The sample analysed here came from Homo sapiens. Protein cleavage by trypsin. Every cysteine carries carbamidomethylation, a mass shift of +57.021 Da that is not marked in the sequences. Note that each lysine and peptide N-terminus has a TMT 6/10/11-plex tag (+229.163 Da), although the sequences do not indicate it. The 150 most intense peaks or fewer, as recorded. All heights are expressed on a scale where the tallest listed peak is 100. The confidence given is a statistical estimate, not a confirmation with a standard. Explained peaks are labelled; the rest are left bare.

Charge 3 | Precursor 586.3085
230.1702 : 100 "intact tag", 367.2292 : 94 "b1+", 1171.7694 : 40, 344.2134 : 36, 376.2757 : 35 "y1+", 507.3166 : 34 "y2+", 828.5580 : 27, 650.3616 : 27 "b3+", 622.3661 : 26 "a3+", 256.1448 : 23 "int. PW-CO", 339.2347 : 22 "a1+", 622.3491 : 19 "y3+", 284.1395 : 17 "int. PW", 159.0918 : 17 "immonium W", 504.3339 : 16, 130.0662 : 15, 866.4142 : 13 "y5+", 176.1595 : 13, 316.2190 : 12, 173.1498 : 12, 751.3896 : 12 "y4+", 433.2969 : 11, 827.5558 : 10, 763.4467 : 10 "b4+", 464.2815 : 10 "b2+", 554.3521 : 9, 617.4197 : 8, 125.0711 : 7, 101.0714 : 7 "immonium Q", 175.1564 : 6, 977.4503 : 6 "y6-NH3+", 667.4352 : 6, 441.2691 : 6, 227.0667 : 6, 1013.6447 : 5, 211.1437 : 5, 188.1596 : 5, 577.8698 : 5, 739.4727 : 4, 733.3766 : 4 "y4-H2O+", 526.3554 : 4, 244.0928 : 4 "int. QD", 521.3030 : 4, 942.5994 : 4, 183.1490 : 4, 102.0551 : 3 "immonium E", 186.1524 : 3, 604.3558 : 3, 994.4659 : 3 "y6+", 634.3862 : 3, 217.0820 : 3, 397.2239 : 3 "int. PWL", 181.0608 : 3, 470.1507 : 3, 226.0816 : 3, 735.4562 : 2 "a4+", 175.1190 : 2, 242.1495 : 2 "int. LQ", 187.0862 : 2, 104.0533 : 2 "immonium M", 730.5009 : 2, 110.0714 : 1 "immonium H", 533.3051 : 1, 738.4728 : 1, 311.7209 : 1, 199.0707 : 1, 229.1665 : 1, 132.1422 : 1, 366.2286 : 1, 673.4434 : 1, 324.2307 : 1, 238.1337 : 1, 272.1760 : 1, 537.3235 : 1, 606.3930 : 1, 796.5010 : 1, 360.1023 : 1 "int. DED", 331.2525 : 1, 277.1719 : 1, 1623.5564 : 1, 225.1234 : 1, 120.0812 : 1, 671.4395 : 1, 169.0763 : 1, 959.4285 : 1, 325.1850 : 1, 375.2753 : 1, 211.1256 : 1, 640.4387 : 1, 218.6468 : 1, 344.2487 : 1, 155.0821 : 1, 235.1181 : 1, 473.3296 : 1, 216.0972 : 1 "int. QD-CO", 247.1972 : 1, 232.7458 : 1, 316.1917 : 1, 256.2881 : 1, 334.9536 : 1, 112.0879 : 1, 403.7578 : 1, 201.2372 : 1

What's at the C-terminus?
K (lysine).

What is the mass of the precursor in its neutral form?
1755.904 Da, where the mass equals 3 times (m/z − 1.00728).

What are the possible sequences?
{"HPWLQDEDMK": "firm, 99%"}

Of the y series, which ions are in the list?
y1, y2, y3, y4, y5 and y6.

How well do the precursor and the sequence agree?
The expected m/z is 586.3079, making the error +1.0 ppm.